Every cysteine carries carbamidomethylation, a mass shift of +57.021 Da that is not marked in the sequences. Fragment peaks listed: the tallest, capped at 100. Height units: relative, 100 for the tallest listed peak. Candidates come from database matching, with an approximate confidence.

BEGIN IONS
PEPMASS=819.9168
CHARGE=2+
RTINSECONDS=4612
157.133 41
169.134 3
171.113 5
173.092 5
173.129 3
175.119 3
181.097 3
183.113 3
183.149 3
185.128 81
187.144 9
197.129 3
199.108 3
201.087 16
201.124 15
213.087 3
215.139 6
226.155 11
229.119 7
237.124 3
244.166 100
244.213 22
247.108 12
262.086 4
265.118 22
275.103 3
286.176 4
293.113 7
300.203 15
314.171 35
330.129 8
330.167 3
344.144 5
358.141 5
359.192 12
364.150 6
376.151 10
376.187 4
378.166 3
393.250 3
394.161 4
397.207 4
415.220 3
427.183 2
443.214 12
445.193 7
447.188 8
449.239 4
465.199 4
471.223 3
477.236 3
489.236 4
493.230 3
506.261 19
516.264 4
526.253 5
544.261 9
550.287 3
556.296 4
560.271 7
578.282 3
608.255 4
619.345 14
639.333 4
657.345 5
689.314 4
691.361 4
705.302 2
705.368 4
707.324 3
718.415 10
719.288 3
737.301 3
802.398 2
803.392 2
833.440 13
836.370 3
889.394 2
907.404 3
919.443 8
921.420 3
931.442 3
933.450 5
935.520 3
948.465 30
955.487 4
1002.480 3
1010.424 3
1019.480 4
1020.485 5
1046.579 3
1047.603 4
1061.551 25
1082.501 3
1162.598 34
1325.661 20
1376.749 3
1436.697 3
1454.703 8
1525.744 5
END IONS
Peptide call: IAEYTLDDVIFDPK [confident]
Modifications: none
Chemical formula: C76H115N15O25
Error: +0.1 ppm
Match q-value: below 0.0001
From protein: TLDc domain-containing protein (EHI_155720, C4LWC1)
Position in protein: 29-42
Organism: Entamoeba histolytica
Residues whose order the peaks leave open: P13-K14
Peak identities:
157.133: a2
173.092: AE-CO internal
185.128: b2
187.144: TL-CO internal
197.129: TL-H2O internal
201.087: AE internal
201.124: LD-CO internal
213.087: DP internal
215.139: TL internal
226.155: y2-H2O
229.119: LD internal
237.124: YT-CO internal
244.166: y2
247.108: YT-H2O internal
265.118: YT internal
275.103: EY-H2O internal
286.176: a3
293.113: EY internal
314.171: b3
330.129: DDV internal
330.167: TLD internal
344.144: LDD internal
359.192: y3
364.150: AEY internal
376.151: EYT-H2O internal
376.187: IFD internal
394.161: EYT internal
443.214: LDDV internal
445.193: TLDD internal
449.239: a4
465.199: AEYT internal
477.236: b4
489.236: y4-NH3
493.230: YTLD internal
506.261: y4
550.287: a5
560.271: b5-H2O
578.282: b5
619.345: y5
691.361: b6
718.415: y6
833.440: y7
921.420: b8
931.442: y8-NH3
948.465: y8
1002.480: b9-H2O
1020.485: b9
1061.551: y9
1162.598: y10
1325.661: y11
1436.697: y12-H2O
1454.703: y12
1525.744: y13

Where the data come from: Sample source (organism): Entamoeba histolytica HM-1:IMSS. DSP crosslinking, anti-HA agarose immunoprecipitation, HA-peptide elution; SP3 cleanup, reduction/alkylation, on-bead trypsin digestion; nanoLC C18 reverse-phase, Orbitrap Fusion Lumos DDA with HCD; Mascot/Scaffold search. Conditions of this sample: strain: HM-1:IMSS; material: trophozoites; genotype: HA-EhRacM overexpression; treatment: DSP crosslinking; medium: BIS medium; extract: anti-HA co-immunoprecipitation eluate. Proteolytic enzyme: trypsin. The instrument in this experiment was Orbitrap Fusion Lumos.